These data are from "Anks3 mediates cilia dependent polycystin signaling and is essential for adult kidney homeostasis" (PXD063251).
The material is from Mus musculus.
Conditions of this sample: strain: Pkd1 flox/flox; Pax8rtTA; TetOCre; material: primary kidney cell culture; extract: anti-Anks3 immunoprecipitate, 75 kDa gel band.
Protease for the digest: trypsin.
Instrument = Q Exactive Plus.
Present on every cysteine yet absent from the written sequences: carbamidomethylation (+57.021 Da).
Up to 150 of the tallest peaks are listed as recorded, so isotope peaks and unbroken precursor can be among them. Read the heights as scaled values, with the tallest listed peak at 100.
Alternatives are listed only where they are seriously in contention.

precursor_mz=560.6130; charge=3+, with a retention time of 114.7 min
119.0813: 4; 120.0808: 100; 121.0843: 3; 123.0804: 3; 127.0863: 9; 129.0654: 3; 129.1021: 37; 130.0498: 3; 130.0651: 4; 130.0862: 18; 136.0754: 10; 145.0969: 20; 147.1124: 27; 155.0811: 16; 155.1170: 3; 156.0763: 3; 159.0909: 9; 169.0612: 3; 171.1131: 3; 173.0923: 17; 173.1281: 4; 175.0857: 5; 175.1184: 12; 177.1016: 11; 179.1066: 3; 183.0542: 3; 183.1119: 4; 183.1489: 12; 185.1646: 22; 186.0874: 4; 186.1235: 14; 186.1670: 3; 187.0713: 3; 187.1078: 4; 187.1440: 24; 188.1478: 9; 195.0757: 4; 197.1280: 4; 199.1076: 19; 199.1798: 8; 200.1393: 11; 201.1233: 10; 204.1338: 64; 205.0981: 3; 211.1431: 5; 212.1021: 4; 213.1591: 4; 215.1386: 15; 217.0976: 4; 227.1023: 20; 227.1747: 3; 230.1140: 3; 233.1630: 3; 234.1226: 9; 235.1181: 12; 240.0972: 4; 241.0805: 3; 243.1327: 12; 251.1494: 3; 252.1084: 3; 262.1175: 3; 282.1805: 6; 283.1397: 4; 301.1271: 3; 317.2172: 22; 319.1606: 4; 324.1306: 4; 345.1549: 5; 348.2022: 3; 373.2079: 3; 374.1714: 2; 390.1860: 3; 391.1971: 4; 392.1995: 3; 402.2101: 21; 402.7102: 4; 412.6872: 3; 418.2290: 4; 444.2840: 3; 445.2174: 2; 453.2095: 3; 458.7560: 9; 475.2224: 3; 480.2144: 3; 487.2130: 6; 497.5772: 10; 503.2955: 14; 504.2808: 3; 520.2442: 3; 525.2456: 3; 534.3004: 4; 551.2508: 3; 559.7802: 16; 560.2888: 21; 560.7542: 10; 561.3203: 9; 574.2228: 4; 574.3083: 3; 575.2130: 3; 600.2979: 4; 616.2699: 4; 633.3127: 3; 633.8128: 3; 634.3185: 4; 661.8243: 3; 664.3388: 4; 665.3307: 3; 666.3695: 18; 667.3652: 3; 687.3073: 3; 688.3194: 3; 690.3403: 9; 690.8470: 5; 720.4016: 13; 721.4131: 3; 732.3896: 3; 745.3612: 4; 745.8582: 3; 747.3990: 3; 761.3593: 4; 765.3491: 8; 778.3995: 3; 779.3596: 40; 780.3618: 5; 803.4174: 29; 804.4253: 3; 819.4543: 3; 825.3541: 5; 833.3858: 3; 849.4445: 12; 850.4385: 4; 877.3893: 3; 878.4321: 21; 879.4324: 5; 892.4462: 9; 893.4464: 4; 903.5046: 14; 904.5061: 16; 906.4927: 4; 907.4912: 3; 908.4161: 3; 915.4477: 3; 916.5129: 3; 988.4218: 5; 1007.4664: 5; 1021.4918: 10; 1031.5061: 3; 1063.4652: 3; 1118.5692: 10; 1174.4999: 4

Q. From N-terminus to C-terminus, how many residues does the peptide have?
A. 15 residues long.

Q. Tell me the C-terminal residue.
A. Lysine (K)

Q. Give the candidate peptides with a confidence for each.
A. ATQGGFSDLHYWIGK, 0.99

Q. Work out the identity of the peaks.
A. 147.1124 y_1, 204.1338 y_2, 317.2172 y_3, 503.2955 y_4, 666.3695 y_5, 803.4174 y_6, 402.2101 y_6^2, 916.5129 y_7, 458.7560 y_7^2, 1118.5692 y_9, 633.3127 y_10^2, 661.8243 y_11^2, 690.3403 y_12^2, 173.0923 b_2, 877.3893 b_9, 129.1021 y_1-18, 130.0862 y_1-17, 186.1235 y_2-18, 187.1078 y_2-17, 745.3612 y_13-18^2, 155.0811 b_2-18, 283.1397 b_3-18, 145.0969 a_2, 171.1131 int(IG), 177.1016 int(GF-28), 186.0874 int(QG), 205.0981 int(GF), 212.1021 int(TQ-18), 230.1140 int(TQ), 251.1494 int(LH), 262.1175 int(GGF), 301.1271 int(HY), 453.2095 int(SDLH), 120.0808 imm. F, 136.0754 imm. Y, 159.0909 imm. W, 121.0843 imm. F 13C, 402.7102 y_6^2 13C, 633.8128 y_10^2 13C, 634.3185 y_10^2 13C2, 690.8470 y_12^2 13C, 745.8582 y_13-18^2 13C, 804.4253 y_6 13C

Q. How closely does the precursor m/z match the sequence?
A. That is an error of +4.1 ppm, since the calculated m/z is 560.6107.

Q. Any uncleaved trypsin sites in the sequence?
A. No missed sites.

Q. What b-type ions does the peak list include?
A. b2 and b9.